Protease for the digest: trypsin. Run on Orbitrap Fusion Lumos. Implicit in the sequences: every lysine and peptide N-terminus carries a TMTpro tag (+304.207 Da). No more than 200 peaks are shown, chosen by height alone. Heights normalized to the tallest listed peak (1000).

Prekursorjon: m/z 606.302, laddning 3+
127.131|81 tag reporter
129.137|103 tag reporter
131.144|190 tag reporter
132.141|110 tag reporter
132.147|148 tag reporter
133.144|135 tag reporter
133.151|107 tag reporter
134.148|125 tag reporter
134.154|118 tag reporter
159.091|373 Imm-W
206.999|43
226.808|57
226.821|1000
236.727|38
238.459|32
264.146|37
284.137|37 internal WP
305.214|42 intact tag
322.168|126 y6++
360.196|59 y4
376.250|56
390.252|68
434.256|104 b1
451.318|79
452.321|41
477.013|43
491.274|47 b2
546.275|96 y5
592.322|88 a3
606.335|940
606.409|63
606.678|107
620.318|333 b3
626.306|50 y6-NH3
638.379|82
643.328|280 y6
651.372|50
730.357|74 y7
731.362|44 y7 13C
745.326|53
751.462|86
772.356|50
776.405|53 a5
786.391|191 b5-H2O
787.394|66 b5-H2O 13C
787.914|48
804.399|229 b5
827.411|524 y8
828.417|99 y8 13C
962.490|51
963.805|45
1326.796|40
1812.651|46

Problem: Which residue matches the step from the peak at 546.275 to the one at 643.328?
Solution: The spacing comes out at 97.053. That corresponds to proline (P), residue mass 97.053.

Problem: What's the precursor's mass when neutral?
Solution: The expression (m/z − 1.00728) × 3 evaluates to 1815.884 Da.

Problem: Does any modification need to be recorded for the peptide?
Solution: None.

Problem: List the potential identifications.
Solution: EGEPSWPSPWGAGR [0.99]

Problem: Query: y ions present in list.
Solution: y4, y5, y6, y7 and y8.

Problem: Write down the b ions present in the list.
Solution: b1, b2, b3 and b5.

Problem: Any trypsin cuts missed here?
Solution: No.

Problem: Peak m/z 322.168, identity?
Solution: Identity of m/z 322.168: y6++ - the last 6 residues (PWGAGR), charge 2+.